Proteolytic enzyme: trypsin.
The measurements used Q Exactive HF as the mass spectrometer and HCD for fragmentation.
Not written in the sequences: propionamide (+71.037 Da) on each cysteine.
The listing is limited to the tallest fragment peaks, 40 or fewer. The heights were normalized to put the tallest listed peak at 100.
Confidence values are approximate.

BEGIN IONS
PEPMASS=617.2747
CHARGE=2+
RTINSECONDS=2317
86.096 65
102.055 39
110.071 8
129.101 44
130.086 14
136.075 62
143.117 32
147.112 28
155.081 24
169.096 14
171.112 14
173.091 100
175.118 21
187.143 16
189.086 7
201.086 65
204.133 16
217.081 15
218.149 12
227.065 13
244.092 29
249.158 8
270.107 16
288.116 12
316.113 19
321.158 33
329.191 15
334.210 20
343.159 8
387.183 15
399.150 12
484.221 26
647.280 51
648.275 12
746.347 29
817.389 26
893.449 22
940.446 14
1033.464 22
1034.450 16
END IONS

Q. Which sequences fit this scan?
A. AEDTAVYYCK (confident, 99%)

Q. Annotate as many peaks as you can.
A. {"173.091": "a2", "201.086": "b2", "136.075": "imm Y", "647.280": "y4", "129.101": "y1-H2O", "102.055": "imm E", "321.158": "y2", "143.117": "internal-AV-CO", "746.347": "y5", "147.112": "y1", "817.389": "y6", "484.221": "y3", "1033.464": "y8", "316.113": "b3", "217.081": "internal-DT", "387.183": "internal-DTAV", "171.112": "internal-AV", "130.086": "y1-NH3", "288.116": "a3", "399.150": "b4-H2O", "189.086": "internal-DT-CO"}

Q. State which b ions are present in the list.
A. b2 and b3.

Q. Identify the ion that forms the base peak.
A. m/z 173.091, ion a2, the first 2 residues (AE), charge 1+, minus CO.

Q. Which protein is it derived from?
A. Probable non-functional immunoglobulin heavy variable 3-38-3 (IGHV3-38-3, P0DTE1), residues 105 to 114.